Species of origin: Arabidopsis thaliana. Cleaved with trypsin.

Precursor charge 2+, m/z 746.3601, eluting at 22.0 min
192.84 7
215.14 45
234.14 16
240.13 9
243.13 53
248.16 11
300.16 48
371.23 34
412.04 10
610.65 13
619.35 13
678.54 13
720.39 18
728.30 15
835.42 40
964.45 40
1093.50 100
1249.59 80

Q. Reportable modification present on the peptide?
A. No, none.

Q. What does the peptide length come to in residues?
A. Number of residues: 14.

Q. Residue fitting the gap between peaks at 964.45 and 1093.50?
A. The residue mass of glutamate (E) is 129.04, which matches the gap of 129.05.

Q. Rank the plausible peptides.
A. LEGVEEDTSANVTK 0.99

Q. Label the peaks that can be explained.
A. 215.14 is a2, 243.13 is b2, 248.16 is y2, 300.16 is b3, 619.35 is y6, 720.39 is y7, 835.42 is y8, 964.45 is y9, 1093.50 is y10, 1249.59 is y12

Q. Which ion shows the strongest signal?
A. The ion observed at m/z 1093.50 is y10. It represents the last 10 residues (EEDTSANVTK), charge 1+.

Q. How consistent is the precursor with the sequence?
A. Referenced to the computed m/z of 746.3623, the error is -2.9 ppm.

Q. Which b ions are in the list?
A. b2 and b3.